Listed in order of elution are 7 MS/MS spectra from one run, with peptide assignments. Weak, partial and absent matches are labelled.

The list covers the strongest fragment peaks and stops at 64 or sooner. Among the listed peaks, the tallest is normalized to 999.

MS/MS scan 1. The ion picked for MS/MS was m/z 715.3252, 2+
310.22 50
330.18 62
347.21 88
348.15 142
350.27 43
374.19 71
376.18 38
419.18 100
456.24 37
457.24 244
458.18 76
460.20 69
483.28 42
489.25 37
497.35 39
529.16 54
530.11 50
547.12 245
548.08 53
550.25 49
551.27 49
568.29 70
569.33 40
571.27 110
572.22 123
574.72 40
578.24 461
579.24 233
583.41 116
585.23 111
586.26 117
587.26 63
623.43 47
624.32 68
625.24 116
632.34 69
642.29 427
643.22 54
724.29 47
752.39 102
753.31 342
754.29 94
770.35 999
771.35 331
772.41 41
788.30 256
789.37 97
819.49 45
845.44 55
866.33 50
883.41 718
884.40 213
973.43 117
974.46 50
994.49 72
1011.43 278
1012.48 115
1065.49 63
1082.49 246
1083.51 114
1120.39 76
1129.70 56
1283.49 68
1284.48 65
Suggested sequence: AEM[Oxidation]AQLQGQM[Oxidation]YK
Posterior probability: 50%
Other contenders: AEM[Oxidation]AQIQGQM[Oxidation]YK 50%
Annotation (best match):
y2+ 310.22
y3+ 457.24
y4+ 585.23
y5+ 642.29
y6+ 770.35
y7+ 883.41
y8+ 1011.43
y9+ 1082.49
b3+ 348.15
b4+ 419.18
b5+ 547.12
b7+ 788.30
b8+ 845.44
b9+ 973.43
b10+ 1120.39
b11+ 1283.49
y4-NH3+ 568.29
y5-H2O+ 624.32
y5-NH3+ 625.24
y6-NH3+ 753.31
y7-NH3+ 866.33
y8-NH3+ 994.49
y9-NH3+ 1065.49
b3-H2O+ 330.18
b5-H2O+ 529.16
a6+ 632.34
y3+ isotope 458.18
b5+ isotope 548.08
y6-NH3+ isotope 754.29
y6+ isotope 771.35
b7+ isotope 789.37
y7+ isotope 884.40
b9+ isotope 974.46
y8+ isotope 1012.48
y9+ isotope 1083.51
b11+ isotope 1284.48

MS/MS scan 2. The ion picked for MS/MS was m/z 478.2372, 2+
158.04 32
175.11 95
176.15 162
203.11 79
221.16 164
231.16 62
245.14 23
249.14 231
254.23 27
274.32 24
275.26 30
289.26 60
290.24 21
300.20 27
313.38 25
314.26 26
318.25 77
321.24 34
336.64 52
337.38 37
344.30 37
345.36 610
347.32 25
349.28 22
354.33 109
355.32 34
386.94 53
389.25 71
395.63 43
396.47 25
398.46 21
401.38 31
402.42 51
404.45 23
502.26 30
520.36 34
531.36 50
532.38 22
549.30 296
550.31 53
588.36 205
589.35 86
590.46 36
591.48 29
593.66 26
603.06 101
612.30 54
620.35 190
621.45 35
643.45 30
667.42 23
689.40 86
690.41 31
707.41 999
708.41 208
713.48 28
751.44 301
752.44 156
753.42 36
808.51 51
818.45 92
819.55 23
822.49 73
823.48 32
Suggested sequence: FTSALM[Oxidation]NR
Posterior probability: 99%
Other contenders: none
Annotation:
y1+ 175.11
y2+ 289.26
y4+ 549.30
y5+ 620.35
y6+ 707.41
y6++ 354.33
y7+ 808.51
b2+ 249.14
b5+ 520.36
b6+ 667.42
y6-H2O+ 689.40
y6-H2O++ 345.36
b2-H2O+ 231.16
b3-H2O+ 318.25
b4-H2O+ 389.25
b5-H2O+ 502.26
a2+ 221.16
y4+ isotope 550.31
y5+ isotope 621.45
y6+ isotope 708.41

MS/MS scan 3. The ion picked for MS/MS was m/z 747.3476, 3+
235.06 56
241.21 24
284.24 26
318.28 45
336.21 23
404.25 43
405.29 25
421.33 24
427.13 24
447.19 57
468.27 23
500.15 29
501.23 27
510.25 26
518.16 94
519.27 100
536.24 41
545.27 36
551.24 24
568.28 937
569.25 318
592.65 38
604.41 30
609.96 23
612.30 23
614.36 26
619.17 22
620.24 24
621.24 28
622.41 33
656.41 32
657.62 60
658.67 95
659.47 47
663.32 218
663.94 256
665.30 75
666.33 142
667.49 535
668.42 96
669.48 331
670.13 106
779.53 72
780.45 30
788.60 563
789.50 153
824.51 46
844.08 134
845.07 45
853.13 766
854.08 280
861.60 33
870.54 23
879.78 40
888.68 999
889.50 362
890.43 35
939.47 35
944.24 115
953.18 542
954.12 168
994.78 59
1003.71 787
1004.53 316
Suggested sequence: SFTEAEIEPQAHEHDRSEK
Posterior probability: 99%
Other contenders: none
Annotation:
y4+ 519.27
y11++ 667.49
y13++ 788.60
y14++ 853.13
y15++ 888.68
y16++ 953.18
y17++ 1003.71
y17+++ 669.48
b2+ 235.06
b3+ 336.21
b5+ 536.24
b6+ 665.30
b15++ 861.60
b16++ 939.47
y14-H2O++ 844.08
y16-H2O++ 944.24
b4-H2O+ 447.19
b5-H2O+ 518.16
y11-H2O++ or y11-NH3++ 658.67

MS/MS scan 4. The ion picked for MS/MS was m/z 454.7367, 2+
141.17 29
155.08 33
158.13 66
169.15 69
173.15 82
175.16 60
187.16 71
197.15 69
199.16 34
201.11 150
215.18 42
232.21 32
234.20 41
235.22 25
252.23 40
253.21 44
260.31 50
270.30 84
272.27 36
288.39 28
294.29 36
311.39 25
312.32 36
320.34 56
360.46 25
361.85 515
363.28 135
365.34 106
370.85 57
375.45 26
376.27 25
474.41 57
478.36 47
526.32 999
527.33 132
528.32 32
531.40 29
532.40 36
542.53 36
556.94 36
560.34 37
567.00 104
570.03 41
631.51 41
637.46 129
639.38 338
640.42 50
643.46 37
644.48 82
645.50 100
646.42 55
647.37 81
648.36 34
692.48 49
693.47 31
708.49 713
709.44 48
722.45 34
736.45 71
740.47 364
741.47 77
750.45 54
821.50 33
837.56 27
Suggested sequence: APTIYMGR
Posterior probability: 99%
Other contenders: none
Annotation:
y1+ 175.16
y2+ 232.21
y3+ 363.28
y4+ 526.32
y5+ 639.38
y6+ 740.47
y7+ 837.56
b2+ 169.15
b3+ 270.30
y1-NH3+ 158.13
y2-NH3+ 215.18
y6-H2O+ 722.45
y6-H2O++ 361.85
b3-H2O+ 252.23
b4-H2O+ 365.34
a2+ 141.17
y4+ isotope 527.33
y5+ isotope 640.42
y6+ isotope 741.47

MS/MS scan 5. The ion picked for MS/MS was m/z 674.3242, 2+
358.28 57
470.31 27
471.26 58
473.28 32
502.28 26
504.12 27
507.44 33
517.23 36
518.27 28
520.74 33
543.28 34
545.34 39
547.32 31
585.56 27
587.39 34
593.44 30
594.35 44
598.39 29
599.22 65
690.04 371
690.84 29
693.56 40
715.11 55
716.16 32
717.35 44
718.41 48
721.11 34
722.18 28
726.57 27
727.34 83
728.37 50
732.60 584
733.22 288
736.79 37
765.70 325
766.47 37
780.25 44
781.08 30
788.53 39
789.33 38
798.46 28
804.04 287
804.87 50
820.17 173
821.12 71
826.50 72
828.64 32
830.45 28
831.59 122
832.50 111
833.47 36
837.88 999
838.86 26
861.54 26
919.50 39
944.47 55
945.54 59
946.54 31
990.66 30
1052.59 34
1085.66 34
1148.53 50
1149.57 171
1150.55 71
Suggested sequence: AQGM[Oxidation]INLMDNPK
Posterior probability: 90%
Other contenders: none
Annotation:
y3+ 358.28
y4+ 473.28
y6+ 717.35
y7+ 831.59
y8+ 944.47
y10+ 1148.53
b5+ 517.23
b7-NH3+ 727.34
b7-NH3+ isotope 728.37

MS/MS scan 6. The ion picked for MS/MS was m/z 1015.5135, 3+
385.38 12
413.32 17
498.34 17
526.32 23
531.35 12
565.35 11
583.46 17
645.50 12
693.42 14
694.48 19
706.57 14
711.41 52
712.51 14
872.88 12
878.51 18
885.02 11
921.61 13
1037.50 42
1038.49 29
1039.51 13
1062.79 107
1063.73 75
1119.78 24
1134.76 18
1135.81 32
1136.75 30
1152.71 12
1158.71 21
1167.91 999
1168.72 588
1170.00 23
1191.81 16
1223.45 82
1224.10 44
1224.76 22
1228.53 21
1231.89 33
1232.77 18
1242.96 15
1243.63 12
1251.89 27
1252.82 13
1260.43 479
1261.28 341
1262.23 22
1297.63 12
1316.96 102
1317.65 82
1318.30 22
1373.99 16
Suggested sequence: AEVLLGQPLPSQFM[Oxidation]DLHDPYAPLDFSK
Posterior probability: 90%
Other contenders: none
Annotation:
y9+ 1037.50
y18++ 1062.79
y20++ 1167.91
y21++ 1231.89
y22++ 1260.43
y23++ 1316.96
b5+ 526.32
b7+ 711.41
b21++ 1170.00
y20-H2O++ 1158.71
y21-NH3++ 1223.45
b7+ isotope 712.51
y9+ isotope 1038.49

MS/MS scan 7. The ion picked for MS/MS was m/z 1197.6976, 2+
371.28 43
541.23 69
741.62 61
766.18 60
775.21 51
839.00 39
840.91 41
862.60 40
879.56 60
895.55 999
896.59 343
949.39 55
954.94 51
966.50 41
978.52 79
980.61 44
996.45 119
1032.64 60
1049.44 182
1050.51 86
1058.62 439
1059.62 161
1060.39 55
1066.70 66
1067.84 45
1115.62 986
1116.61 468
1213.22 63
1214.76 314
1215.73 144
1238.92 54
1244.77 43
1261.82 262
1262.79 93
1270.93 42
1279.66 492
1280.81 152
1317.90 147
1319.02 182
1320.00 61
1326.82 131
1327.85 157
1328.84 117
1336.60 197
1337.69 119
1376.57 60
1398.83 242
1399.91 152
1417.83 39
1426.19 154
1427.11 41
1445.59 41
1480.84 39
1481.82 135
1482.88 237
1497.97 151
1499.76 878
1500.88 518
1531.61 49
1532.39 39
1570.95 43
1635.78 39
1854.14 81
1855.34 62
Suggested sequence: TVLNGGELLVALVGYPGTVAVVPR
Posterior probability: 90%
Other contenders: none
Annotation:
y3+ 371.28
y5+ 541.23
y7+ 741.62
y9+ 895.55
y10+ 1058.62
y11+ 1115.62
y12+ 1214.76
y13+ 1327.85
y14+ 1398.83
y15+ 1497.97
y17++ 862.60
b10+ 996.45
b13+ 1279.66
b14+ 1336.60
b15+ 1499.76
b19+ 1854.14
y15-NH3+ 1480.84
b9-H2O+ 879.56
b10-H2O+ 978.52
b11-H2O+ 1049.44
b13-H2O+ 1261.82
b15-H2O+ 1481.82
b15-NH3+ 1482.88
b17-H2O+ 1635.78
y9+ isotope 896.59
y10+ isotope 1059.62
y11+ isotope 1116.61
y12+ isotope 1215.73
b13+ isotope 1280.81
y13+ isotope 1328.84
b14+ isotope 1337.69
y14+ isotope 1399.91
b15+ isotope 1500.88
b19+ isotope 1855.34

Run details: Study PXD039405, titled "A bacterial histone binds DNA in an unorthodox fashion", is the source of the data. Whole cell extracts or sucrose-gradient fractions digested with LysC/trypsin (iST PreOmics kit); nano-LC C18 with DMSO/formic acid gradients; data-dependent positive mode on Q Exactive (HCD) or LTQ Orbitrap Velos (CID); MaxQuant label-free quantification. Digestion of the proteins employed trypsin. Peptide fragmentation: CID. Expect fragment mass errors of up to 0.5 m/z.